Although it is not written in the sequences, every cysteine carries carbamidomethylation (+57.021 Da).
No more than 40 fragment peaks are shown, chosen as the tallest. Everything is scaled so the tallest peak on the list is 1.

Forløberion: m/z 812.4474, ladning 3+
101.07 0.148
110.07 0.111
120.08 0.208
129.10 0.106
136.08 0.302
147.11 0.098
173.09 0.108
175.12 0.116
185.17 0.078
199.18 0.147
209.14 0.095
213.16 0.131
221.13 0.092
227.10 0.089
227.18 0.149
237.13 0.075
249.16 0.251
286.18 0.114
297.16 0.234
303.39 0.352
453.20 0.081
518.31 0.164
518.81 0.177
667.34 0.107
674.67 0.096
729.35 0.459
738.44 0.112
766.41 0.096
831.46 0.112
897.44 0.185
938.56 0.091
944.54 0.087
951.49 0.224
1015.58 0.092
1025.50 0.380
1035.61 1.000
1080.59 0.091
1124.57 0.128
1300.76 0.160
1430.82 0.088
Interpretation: YIPPEEYLPAQVPTVANLHKR
Match probability: 90%
Calculated monoisotopic mass: 2434.3009 Da
Explained intensity: 48%
Backbone bonds with an ion: 6 of 20
Precursor neutral mass: 2434.320 Da
Order not fixed by the main ion series: Y1-E6, Y7-L8, P9-V12, T14-V15, A16-K20
Ion assignments: 175.12 -> y1, 738.44 -> y6, 938.56 -> y8, 1035.61 -> y9, 518.31 -> y9^2+, 1430.82 -> y13, 729.35 -> b6, 249.16 -> a2, 297.16 -> int PAQ, 453.20 -> int PPEE, 101.07 -> imm Q, 110.07 -> imm H, 136.08 -> imm Y, 518.81 -> y9^2+ isotope

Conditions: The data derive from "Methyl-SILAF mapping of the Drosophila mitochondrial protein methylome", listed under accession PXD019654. Species of origin: Drosophila melanogaster. Digestion protease: trypsin. The spectra were recorded with HCD fragmentation.